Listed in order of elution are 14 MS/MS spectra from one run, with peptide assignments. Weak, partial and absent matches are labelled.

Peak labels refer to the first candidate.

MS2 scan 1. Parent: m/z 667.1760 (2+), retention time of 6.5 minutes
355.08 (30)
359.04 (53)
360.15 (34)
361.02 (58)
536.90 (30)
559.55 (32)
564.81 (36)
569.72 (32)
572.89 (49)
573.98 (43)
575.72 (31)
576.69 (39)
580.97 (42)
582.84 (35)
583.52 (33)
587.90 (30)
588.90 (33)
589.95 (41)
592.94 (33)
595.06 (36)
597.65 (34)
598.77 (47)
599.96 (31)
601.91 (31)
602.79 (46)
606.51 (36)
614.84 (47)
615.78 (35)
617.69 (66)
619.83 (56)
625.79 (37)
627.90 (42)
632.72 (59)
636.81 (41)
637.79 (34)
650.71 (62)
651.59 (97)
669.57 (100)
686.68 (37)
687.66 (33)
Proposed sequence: unassigned

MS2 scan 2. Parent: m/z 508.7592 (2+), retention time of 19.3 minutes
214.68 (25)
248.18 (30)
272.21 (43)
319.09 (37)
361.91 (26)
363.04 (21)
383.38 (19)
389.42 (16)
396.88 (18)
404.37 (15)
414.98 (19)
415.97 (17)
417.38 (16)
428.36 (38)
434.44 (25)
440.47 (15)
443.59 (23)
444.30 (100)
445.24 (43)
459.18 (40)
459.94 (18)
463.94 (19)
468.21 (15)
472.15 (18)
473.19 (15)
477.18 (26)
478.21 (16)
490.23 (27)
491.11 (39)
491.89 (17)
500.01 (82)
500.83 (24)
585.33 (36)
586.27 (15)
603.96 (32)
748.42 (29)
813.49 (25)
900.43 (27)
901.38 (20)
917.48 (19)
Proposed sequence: none found

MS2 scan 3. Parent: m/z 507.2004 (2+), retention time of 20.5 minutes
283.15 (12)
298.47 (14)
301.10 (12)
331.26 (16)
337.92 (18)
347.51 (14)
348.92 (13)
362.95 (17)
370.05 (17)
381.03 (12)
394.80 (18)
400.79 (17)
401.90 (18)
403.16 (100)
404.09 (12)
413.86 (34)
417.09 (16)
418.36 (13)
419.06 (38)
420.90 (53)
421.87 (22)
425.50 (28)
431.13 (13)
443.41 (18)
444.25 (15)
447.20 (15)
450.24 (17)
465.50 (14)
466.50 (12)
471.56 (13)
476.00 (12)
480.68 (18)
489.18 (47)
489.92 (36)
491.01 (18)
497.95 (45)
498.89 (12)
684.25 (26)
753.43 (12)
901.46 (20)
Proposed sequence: no confident match

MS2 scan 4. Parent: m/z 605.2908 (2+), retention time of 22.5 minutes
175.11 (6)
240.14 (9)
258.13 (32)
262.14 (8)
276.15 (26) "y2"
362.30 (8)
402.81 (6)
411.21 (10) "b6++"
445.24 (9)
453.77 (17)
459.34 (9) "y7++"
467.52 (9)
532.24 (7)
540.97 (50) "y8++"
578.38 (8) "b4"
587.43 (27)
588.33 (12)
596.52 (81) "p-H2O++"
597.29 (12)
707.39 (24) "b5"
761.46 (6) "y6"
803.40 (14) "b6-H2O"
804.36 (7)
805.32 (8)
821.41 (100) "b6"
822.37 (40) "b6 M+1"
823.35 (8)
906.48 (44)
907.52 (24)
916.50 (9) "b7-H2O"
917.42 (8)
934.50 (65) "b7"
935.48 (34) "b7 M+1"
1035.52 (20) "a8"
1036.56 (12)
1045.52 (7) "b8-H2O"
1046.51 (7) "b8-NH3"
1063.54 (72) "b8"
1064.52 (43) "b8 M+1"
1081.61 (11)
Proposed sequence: EYREENIEK
Confidence: 0.99
Other candidates: -

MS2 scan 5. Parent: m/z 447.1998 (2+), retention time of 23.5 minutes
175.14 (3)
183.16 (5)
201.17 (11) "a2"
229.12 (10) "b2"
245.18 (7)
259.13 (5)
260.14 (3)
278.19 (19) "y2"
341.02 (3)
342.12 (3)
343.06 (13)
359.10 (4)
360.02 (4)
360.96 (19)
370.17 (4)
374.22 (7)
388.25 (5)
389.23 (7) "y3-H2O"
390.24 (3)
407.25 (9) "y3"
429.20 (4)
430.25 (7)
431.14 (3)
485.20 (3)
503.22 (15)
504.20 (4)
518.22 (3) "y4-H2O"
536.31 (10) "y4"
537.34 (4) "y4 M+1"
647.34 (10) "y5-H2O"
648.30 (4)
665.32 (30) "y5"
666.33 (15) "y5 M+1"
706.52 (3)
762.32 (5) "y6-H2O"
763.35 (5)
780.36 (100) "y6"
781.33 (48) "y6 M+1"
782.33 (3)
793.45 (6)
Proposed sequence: IDEEEMK
Confidence: 0.95
Other candidates: -

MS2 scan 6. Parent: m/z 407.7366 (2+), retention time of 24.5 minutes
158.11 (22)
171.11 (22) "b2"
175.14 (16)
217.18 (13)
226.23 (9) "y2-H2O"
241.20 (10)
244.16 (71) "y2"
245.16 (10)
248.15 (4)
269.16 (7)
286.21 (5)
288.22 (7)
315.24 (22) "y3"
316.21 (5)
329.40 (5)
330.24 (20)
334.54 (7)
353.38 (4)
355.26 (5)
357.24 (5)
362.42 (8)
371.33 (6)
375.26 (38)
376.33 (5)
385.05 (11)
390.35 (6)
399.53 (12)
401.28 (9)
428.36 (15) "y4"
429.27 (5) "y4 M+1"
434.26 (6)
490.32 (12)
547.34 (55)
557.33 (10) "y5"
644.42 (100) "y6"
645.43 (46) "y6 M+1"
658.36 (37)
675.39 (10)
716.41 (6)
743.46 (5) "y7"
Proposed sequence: AVSEIAPK
Confidence: 0.98
Other candidates: -

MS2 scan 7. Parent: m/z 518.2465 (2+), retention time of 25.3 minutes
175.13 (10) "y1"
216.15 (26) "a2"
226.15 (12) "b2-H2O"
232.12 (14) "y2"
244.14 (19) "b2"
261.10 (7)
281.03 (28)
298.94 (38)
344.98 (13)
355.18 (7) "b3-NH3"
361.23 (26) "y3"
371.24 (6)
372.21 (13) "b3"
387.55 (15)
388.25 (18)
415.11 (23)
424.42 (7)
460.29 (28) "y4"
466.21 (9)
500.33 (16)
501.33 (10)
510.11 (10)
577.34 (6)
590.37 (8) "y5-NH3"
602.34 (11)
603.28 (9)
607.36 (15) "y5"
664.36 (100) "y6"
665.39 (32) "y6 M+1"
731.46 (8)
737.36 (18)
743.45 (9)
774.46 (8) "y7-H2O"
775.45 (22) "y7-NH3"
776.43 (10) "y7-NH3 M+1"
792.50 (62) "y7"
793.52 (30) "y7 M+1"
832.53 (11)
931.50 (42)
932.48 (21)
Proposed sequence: NEQGFVEGR
Confidence: 0.99
Other candidates: -

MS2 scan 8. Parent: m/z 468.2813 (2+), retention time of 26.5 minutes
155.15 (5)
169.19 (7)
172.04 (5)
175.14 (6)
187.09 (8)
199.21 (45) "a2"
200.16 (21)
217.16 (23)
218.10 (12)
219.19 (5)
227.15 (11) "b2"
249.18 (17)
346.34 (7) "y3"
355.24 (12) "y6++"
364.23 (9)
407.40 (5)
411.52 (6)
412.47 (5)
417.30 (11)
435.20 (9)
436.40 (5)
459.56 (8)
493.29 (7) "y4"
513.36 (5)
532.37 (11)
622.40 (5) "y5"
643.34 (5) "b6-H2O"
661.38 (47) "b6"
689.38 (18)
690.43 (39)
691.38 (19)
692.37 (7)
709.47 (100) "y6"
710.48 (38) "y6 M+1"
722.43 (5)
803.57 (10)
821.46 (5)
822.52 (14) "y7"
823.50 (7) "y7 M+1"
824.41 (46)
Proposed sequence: LLSEFAKK
Confidence: 0.50
Other candidates: LISEFAKK, probability 0.50
I/L variants: identical fragment masses.

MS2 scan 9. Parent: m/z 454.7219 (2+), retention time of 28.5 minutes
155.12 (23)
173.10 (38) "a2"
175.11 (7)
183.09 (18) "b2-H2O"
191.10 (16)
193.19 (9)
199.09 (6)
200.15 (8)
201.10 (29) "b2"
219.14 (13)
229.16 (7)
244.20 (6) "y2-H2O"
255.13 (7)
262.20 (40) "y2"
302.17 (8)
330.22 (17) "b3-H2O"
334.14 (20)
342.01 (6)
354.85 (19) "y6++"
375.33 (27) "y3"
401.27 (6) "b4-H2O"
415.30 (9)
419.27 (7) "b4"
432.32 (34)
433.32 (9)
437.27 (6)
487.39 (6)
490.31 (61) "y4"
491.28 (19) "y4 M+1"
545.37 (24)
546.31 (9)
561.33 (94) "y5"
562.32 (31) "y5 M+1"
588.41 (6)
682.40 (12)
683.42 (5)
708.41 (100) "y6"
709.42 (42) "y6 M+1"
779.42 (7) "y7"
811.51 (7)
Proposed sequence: EAFADIDK
Confidence: 0.95
Other candidates: -

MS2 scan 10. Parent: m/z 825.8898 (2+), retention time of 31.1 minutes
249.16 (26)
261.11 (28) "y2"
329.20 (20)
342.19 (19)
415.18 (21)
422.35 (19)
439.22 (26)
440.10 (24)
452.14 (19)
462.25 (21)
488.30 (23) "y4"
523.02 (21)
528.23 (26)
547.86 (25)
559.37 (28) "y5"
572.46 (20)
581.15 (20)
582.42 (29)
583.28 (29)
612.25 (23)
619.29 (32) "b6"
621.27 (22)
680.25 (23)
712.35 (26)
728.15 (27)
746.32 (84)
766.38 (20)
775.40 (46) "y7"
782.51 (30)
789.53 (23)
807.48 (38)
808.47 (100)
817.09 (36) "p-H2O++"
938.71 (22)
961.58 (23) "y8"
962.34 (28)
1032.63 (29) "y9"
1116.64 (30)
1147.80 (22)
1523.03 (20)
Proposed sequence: QSTTSNAWSEALNNK
Confidence: 0.85
Other candidates: -

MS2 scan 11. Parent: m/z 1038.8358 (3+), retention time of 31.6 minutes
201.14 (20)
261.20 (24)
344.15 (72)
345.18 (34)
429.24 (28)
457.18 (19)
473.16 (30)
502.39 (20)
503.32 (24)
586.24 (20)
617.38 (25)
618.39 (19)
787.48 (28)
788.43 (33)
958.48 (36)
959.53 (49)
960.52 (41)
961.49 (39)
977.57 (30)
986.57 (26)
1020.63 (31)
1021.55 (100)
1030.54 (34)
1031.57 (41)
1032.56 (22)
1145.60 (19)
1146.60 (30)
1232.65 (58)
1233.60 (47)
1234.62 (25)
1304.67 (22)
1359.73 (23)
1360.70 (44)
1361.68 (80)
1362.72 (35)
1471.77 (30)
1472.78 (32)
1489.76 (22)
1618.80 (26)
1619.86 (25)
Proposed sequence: unidentified

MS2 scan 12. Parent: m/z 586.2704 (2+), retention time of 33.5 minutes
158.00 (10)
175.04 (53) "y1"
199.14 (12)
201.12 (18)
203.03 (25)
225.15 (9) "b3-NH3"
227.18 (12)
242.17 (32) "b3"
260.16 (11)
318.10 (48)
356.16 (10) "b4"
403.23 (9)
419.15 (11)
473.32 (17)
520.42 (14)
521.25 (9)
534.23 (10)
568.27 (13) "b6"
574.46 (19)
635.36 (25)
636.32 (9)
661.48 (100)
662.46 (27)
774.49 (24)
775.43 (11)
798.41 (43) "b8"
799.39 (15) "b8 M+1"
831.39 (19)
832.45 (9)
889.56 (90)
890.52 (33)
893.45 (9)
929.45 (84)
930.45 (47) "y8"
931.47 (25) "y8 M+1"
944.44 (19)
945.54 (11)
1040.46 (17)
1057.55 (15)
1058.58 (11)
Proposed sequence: ALGNDPDDAQR
Confidence: 0.40
Other candidates: -

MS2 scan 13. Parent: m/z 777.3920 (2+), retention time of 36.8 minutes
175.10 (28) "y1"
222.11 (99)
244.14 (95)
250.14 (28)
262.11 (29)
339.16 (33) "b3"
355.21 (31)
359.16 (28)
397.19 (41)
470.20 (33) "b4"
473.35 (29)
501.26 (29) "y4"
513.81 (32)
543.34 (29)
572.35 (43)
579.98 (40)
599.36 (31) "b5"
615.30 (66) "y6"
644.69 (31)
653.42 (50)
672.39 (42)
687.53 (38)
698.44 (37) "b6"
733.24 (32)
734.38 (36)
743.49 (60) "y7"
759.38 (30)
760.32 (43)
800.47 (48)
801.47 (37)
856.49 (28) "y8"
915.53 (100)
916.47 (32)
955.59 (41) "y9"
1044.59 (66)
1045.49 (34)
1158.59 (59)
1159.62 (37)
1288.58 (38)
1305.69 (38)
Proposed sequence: [Gln->pyro-Glu]-QNLMEVIKGGNPDR
Confidence: 0.95
Other candidates: -

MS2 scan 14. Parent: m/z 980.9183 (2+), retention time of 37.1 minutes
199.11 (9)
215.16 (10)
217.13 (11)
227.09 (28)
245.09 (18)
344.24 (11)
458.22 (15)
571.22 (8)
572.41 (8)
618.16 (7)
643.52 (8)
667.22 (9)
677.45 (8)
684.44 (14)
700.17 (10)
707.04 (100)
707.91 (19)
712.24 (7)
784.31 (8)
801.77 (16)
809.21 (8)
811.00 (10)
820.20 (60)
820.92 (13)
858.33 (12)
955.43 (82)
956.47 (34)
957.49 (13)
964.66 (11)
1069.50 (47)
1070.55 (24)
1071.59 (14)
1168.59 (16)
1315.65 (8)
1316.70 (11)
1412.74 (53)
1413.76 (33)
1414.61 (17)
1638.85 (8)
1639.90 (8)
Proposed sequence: unidentified

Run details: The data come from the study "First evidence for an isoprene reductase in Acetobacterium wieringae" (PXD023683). Sample details: organism: enrichment culture (Acetobacterium wieringae and Comamonas sp.); material: cells; medium: H2/bicarbonate minimal medium; treatment: isoprene; time: 10 days. Protease for the digest: trypsin. Acquisition: HCD on Orbitrap Fusion Lumos. Fragment tolerance: 0.5 m/z.